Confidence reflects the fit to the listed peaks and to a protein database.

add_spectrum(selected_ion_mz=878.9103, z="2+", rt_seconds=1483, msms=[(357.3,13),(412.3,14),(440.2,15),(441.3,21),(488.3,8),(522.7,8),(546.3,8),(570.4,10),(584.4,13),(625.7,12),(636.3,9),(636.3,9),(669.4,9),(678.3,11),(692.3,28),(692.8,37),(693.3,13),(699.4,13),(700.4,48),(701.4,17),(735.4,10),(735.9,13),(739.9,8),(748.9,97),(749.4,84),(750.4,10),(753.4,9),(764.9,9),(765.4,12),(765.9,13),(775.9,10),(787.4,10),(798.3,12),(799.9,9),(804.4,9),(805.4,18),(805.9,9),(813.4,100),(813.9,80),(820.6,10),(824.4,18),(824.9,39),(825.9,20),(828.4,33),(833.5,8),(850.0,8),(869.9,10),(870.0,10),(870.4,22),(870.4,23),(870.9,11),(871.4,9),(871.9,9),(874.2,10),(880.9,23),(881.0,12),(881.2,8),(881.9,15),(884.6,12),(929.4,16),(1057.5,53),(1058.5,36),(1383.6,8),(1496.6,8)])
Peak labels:
mz,ion
488.3,y4
700.4,y6 +PD
929.4,y9 +GGD
1058.5,y10 +E
441.3,b4
570.4,b5 +E
699.4,b6 +E
828.4,b7 +E
1057.5,b10 +GGD
1383.6,b13 +PDN
692.3,b13++
1496.6,b14 +I
748.9,b14++
813.4,b15++ +E
798.3,y7-NH3
739.9,b14-H2O++
870.0,precursor-H2O++
701.4,y6 isotope
Peptide candidates: {"KQAIEEEGGDPDNIEL": 0.99}
Mods: none
Molecular formula: C73H117N19O31
Explained intensity: 41%
Cleavages seen: 9 of 15
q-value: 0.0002
Taxon: Homo sapiens
Measured neutral mass: 1755.806 Da

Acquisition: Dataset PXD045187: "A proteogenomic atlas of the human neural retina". The sample was obtained from Homo sapiens. Protein digestion was performed with chymotrypsin. Acquisition was done on timsTOF Pro 2. Fragments were measured at unit resolution, so match them within 0.5 m/z.